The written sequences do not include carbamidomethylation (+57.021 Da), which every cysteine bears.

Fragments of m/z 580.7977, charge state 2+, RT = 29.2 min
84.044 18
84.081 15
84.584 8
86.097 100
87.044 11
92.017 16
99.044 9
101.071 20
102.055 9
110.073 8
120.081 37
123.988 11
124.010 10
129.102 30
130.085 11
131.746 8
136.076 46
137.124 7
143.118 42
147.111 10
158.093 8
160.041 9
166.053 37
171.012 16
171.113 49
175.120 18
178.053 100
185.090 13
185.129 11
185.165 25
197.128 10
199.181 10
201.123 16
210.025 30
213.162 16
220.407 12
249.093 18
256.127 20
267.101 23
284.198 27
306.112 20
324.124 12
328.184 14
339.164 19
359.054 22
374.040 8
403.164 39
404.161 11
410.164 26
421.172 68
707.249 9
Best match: AVLVDLEPGTM(ox)
ID confidence: 99%
Other candidates: none in contention
Elemental formula: C50H85N11O18S
Observed mass: 1159.581 Da
Peptide ends: one end was not made by the enzyme
Peak labels:
166.053,y1
267.101,y2
324.124,y3
421.172,y4
171.113,b2
284.198,b3
249.093,y2-H2O
306.112,y3-H2O
403.164,y4-H2O
143.118,a2
256.127,internal-PGT
84.044,Imm-E-H2O
86.097,Imm-L/I
102.055,Imm-E

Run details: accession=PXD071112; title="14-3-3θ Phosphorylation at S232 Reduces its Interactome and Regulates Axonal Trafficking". The sample originates from Mus musculus. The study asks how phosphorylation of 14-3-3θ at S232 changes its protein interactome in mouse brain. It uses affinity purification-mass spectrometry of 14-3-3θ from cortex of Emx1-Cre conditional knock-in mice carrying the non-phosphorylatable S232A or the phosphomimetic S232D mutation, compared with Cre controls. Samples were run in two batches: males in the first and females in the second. Sample conditions: material: cerebral cortex; genotype: 14-3-3θ S232A knock-in; sex: male; time: 3 months of age; extract: anti-14-3-3θ immunoprecipitation. Proteins were subjected to digestion with trypsin. Fragmentation was carried out by HCD, with LTQ Orbitrap Velos as the instrument.